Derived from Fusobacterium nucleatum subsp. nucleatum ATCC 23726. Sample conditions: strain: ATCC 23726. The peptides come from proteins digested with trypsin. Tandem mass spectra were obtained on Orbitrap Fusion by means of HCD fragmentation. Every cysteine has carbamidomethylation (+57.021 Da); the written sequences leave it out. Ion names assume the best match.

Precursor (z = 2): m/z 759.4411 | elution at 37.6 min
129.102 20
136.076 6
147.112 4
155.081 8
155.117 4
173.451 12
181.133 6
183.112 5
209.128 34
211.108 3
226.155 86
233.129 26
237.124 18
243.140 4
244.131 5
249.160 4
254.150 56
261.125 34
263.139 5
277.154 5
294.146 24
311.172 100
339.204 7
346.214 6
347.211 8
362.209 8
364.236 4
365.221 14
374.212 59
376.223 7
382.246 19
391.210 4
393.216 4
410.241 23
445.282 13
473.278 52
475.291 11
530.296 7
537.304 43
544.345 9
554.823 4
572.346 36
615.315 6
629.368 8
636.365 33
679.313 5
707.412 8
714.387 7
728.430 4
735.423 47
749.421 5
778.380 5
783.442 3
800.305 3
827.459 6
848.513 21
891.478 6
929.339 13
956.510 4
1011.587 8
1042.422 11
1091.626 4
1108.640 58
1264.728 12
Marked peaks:
y1+	147.112
y4+	537.304
y5+	636.365
y8+	1011.587
y9+	1108.640
y9++	554.823
y11+	1264.728
b1+	155.081
b2+	254.150
b3+	311.172
b4+	410.241
b7+	783.442
y1-H2O+	129.102
y2-NH3+	244.131
b2-NH3+	237.124
b3-NH3+	294.146
b4-NH3+	393.216
a2+	226.155
a4+	382.246
int. PY-CO	233.129
int. YI-CO	249.160
int. PY	261.125
int. VY	263.139
int. YI	277.154
int. VVY	362.209
int. YIV	376.223
int. VPYI	473.278
int. YIVV	475.291
int. PYIVV	572.346
imm(Y)	136.076
Leading candidate: (+26)-QVGVPYIVVYLNK, 85%; else something unlisted, 15%
Modifications: an acetaldehyde adduct on the N-terminus | Calculated monoisotopic mass: 1516.8654 Da | Error: +1.5 ppm | Bonds covered: 9 of 12 | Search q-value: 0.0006 | Precursor neutral mass: 1516.868 Da